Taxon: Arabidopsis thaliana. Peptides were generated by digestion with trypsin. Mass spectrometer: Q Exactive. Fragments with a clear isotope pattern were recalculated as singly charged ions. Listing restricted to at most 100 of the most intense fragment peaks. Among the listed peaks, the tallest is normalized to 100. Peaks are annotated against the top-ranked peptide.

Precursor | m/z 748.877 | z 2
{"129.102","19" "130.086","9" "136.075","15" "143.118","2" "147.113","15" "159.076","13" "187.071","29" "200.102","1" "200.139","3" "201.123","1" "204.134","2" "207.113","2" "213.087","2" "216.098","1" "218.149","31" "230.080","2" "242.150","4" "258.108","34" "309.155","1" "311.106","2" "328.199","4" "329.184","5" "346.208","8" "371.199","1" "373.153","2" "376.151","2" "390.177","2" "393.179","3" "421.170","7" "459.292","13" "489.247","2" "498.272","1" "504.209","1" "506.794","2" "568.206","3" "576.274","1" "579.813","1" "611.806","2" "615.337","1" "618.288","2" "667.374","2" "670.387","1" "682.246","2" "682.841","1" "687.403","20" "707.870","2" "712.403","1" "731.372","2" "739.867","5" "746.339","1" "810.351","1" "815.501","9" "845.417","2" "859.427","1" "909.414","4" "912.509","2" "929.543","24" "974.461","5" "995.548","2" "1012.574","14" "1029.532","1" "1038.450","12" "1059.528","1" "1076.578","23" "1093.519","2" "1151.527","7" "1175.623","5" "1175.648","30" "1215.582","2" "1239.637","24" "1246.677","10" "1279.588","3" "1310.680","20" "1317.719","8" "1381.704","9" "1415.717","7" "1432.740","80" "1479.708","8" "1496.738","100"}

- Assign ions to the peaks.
  y1	147.113
y2	218.149
y3	346.208
y4	459.292
y6	687.403
y7	815.501
y8	929.543
y9	1076.578
y10	1239.637
y11	1310.680
y12	1381.704
b2	187.071
b3	258.108
b4	421.170
b5	568.206
b6	682.246
b7	810.351
b8	909.414
b9	1038.450
b10	1151.527
b10(2+)	576.274
b11	1279.588
y1-18	129.102
y1-17	130.086
y2-18	200.139
y2-17	201.123
y3-18	328.199
y3-17	329.184
y8-17	912.509
y9-64	1012.574
y10-64	1175.648
y10-17(2+)	611.806
y11-64	1246.677
y12-64	1317.719
y12-17(2+)	682.841
b5-64	504.209
b8-64	845.417
b9-64	974.461
a2	159.076
a4	393.179
precursor-18(2+)	739.867
precursor	1496.738
int(QA)	200.102
int(LQ)	242.150
int(YM(+15.99))	311.106
int(M(+15.99)NKV)	489.247
imm Y	136.075

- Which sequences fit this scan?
  DAAYM(+15.99)NKVELQAK [near certain, 99%]

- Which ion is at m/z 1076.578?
  m/z 1076.578 is y9: the last 9 residues (MNKVELQAK), charge 1+.